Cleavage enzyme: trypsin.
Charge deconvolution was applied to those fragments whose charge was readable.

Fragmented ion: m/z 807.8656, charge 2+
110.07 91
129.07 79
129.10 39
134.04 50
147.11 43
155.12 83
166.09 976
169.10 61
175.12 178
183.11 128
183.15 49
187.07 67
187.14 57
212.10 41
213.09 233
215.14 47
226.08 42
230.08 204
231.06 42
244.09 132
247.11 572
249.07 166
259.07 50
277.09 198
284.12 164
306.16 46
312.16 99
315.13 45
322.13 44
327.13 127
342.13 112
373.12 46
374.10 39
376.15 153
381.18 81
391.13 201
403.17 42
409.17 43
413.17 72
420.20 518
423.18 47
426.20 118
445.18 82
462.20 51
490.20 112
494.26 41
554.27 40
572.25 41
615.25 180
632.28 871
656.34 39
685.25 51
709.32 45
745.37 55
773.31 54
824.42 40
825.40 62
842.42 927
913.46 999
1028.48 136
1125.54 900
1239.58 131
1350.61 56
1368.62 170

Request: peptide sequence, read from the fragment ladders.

The 2+ precursor ion, m/z 807.8656, has neutral mass 1613.717 Da.

y series from the C-terminal end, starting value H2O + H+ (19.018):
y1 175.12: +156.10 = R
y2 306.16: +131.04 = M
y3 420.20: +114.04 = N
y5 632.28: +212.08 = tentatively D + P, order unknown
y6 745.37: +113.09 = L/I
y7 842.42: +97.05 = P
y8 913.46: +71.04 = A
y9 1028.48: +115.02 = D
y10 1125.54: +97.06 = P
y11 1239.58: +114.04 = N
y12 1368.62: +129.04 = E
What is left from the last y ion to MH+: 246.10 = tentatively M(+15.99) + V, order unknown

b series, N-terminal residue first, counted from a proton (1.007):
b2 247.11: +246.10 = tentatively M(+15.99) + V, order unknown
b3 376.15: +129.04 = E
b4 490.20: +114.05 = N
b? 773.31: +283.11 = an open gap

Together the steps give <gap 246.10>ENPDAPL<gap 212.08>NMR, with each open stretch written as its mass. Leu and Ile weigh the same, so both are written L.

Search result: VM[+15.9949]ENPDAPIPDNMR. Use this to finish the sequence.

VM[+15.9949] accounts for the 246.10 gap (calc. 246.104).
PD accounts for the 212.08 gap (calc. 212.080).
Peptide mass: 1613.718 Da (calculated).

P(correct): 0.99
Peak assignments:
175.12 → y(1) +R
306.16 → y(2) +M
420.20 → y(3) +N
632.28 → y(5) +PD
745.37 → y(6) +I
842.42 → y(7) +P
913.46 → y(8) +A
1028.48 → y(9) +D
1125.54 → y(10) +P
1239.58 → y(11) +N
1368.62 → y(12) +E
247.11 → b(2) +VM[+15.9949]
376.15 → b(3) +E
490.20 → b(4) +N
773.31 → b(7) +PDA
403.17 → y(3)-NH3
615.25 → y(5)-NH3
824.42 → y(7)-H2O
825.40 → y(7)-NH3
1350.61 → y(12)-H2O
183.11 → b(2)-CH4SO
312.16 → b(3)-CH4SO
426.20 → b(4)-CH4SO
685.25 → b(6)-NH3
709.32 → b(7)-CH4SO
462.20 → a(4)
169.10 → AP internal
187.07 → DA internal
212.10 → NP internal
213.09 → PD internal
226.08 → EN-H2O internal
244.09 → EN internal
259.07 → M[+15.9949]E-H2O internal
277.09 → M[+15.9949]E internal
284.12 → PDA internal
327.13 → NPD internal
373.12 → M[+15.9949]EN-H2O internal
381.18 → PDAP internal
391.13 → M[+15.9949]EN internal
494.26 → PDAPI internal